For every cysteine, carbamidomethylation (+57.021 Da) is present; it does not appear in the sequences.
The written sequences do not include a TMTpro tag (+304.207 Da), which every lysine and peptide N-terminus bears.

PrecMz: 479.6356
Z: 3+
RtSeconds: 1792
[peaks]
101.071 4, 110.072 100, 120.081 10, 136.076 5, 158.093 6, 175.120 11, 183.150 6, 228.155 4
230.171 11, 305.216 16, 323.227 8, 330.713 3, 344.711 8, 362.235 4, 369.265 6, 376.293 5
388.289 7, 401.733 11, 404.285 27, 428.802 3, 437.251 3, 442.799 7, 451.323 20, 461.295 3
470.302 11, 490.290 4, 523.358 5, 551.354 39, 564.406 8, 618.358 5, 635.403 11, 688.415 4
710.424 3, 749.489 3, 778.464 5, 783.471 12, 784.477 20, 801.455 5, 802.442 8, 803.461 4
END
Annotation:
- y1, 451.32
- y2, 564.41
- y4, 749.49
- b1, 404.29
- b2, 551.35
- b3, 688.42
- b3++, 344.71
- b4++, 401.73
- b5++, 437.25
- a1, 376.29
- a2, 523.36
- immonium H, 110.07
- immonium F, 120.08
- whole tag, 305.22
Candidate peptides: {"VFHNALK": 0.99}
Molecular formula: C55[13C]14H111N13[15N]4O15
Monoisotopic mass: 1435.8797 Da
Error: +3.7 ppm
Bonds covered: 6 of 6
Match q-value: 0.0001
Precursor neutral mass: 1435.885 Da

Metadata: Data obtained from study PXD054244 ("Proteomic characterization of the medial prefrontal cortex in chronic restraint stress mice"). Species: Mus musculus. Recorded for this sample: material: medial prefrontal cortex. The peptides result from digestion with trypsin. The spectra were recorded on Orbitrap Fusion Lumos.